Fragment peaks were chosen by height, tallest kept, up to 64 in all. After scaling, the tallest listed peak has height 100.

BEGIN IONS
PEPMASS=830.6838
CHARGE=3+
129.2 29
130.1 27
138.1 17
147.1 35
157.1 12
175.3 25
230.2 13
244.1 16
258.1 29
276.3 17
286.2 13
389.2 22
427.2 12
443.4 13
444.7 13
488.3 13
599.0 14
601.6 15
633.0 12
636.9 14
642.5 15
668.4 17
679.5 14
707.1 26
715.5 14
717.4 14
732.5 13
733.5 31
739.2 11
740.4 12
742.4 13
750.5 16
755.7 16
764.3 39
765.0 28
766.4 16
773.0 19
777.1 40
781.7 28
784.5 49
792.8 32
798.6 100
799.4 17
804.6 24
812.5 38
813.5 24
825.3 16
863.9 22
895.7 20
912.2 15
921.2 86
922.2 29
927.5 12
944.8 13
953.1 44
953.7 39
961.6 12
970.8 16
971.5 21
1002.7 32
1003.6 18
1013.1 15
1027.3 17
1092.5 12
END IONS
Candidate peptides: {"RES(ph)VVSGDDRAEEDM(ox)DDVLEK": 0.55, "RESVVS(ph)GDDRAEEDM(ox)DDVLEK": 0.45}
The doubt is over which residue is modified.
From protein: Microtubule-associated protein 1B (Map1b, P14873)
Residues: 987-1007
Organism: Mus musculus
What each peak is, taking the likeliest candidate: b(17)-H3PO4++ = 953.1; b(14)-H3PO4++ = 764.3; b(8)-H3PO4 = 812.5; y(1) = 147.1; b(18)-H3PO4++ = 1002.7; y(12)++ = 733.5; a(1) or y(1)-H2O = 129.2; a(2) or y(2)-H2O = 258.1; b(13)-H3PO4++ = 707.1; y(3) = 389.2; b(16)-H3PO4++ = 895.7; y(2) = 276.3; b(13)++ = 755.7; b(12)-H3PO4++ = 642.5; y(4) = 488.3; b(16)++ = 944.8; b(2) = 286.2; b(9)-H3PO4 = 927.5; y(9)-NH3 = 1092.5

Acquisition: Species: Mus musculus. Measured on Orbitrap Fusion Lumos. MS2 resolution: low (0.5 m/z tolerance).